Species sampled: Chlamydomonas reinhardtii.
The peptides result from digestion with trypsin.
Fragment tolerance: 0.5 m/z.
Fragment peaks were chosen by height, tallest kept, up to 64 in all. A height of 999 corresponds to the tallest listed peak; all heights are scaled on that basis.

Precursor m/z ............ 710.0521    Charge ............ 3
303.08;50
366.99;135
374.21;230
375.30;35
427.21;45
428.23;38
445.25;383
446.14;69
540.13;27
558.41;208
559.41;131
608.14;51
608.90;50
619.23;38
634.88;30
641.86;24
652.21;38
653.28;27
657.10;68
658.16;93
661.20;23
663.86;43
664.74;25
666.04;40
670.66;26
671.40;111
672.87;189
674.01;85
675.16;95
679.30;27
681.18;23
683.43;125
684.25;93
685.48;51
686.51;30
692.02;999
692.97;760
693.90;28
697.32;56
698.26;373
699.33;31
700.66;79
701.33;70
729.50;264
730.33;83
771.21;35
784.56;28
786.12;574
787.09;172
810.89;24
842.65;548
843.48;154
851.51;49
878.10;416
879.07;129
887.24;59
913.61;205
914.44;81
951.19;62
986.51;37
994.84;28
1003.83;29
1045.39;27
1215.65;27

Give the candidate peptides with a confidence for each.
GVAGAASM[+15.9949]AEALAVELLLAAQR
Confidence: 0.99
Other contenders: n/a

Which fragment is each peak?
y3 = 374.21, y3+i = 375.30, y4 = 445.25, y4+i = 446.14, y5 = 558.41, b15-H2O^2 = 663.86, y6 = 671.40, b15^2 = 672.87, b16^2 = 729.50, y7 = 784.56, b17^2 = 786.12, b18^2 = 842.65, y16^2 = 851.51, b19^2 = 878.10, y8 or b20^2 = 913.61, y19^2 = 951.19, y20^2 = 986.51, b14 = 1215.65

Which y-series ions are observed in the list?
y3, y4, y5, y6, y7, y16, y19 and y20.

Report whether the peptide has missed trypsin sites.
None present.

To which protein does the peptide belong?
Small ribosomal subunit protein uS7 domain-containing protein (CHLRE_14g618700v5, A0A2K3CXT8), residues 236 to 257.

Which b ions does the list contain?
b14, b15, b16, b17, b18 and b19.